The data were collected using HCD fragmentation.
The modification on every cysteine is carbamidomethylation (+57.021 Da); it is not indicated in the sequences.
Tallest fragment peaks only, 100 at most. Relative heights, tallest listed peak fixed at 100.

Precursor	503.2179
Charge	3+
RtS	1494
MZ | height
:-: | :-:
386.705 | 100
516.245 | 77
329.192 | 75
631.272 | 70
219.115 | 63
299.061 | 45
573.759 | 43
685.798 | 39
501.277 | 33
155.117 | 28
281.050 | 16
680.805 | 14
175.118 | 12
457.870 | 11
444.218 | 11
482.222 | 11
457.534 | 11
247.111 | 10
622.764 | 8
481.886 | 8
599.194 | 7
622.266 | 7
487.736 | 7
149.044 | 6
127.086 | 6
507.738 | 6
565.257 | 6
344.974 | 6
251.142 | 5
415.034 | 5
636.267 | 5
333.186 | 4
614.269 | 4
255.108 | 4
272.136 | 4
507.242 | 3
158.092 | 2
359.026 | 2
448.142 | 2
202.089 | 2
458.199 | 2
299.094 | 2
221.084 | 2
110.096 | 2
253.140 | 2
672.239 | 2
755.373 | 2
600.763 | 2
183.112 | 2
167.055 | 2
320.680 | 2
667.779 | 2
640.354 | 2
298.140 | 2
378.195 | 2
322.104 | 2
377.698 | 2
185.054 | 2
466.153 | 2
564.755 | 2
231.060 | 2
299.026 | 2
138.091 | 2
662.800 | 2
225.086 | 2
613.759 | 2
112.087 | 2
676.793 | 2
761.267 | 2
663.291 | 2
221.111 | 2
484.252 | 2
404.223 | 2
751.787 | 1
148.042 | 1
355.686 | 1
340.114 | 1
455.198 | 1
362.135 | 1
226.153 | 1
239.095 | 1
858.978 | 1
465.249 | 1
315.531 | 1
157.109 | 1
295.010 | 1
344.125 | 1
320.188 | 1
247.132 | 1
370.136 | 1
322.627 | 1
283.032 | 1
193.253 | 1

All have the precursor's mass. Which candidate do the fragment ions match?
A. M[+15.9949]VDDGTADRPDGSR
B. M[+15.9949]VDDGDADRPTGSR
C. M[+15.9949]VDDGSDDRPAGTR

The answer is M[+15.9949]VDDGSDDRPAGTR, option C. b and y ions matched: 8 for A, 8 for B and 15 for C.

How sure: 99%
Explained peaks:
| m/z | ion |
|---|---|
| 112.087 | imm(R-NH3) |
| 157.109 | y1-H2O |
| 158.092 | y1-NH3 |
| 175.118 | y1 |
| 183.112 | b2-CH4SO |
| 219.115 | a2 |
| 231.060 | internal DD |
| 247.111 | b2 |
| 251.142 | y5^2 |
| 272.136 | internal DR |
| 298.140 | b3-CH4SO |
| 320.188 | y6-H2O^2 |
| 320.680 | y6-NH3^2 |
| 329.192 | y6^2 |
| 333.186 | y3 |
| 344.125 | b3-H2O |
| 362.135 | b3 |
| 377.698 | y7-H2O^2 |
| 378.195 | y7-NH3^2 |
| 386.705 | y7^2 |
| 404.223 | y4 |
| 444.218 | y8^2 |
| 481.886 | p-CH4SO^3 |
| 482.222 | p-CH4SO^3 isotope |
| 484.252 | y5-NH3 |
| 487.736 | y9^2 |
| 501.277 | y5 |
| 507.242 | y10-H2O^2 |
| 516.245 | y10^2 |
| 564.755 | y11-H2O^2 |
| 573.759 | y11^2 |
| 622.266 | y12-H2O^2 |
| 622.764 | y12-NH3^2 |
| 631.272 | y12^2 |
| 640.354 | y6-NH3 |
| 680.805 | y13^2 |
| 755.373 | y7-NH3 |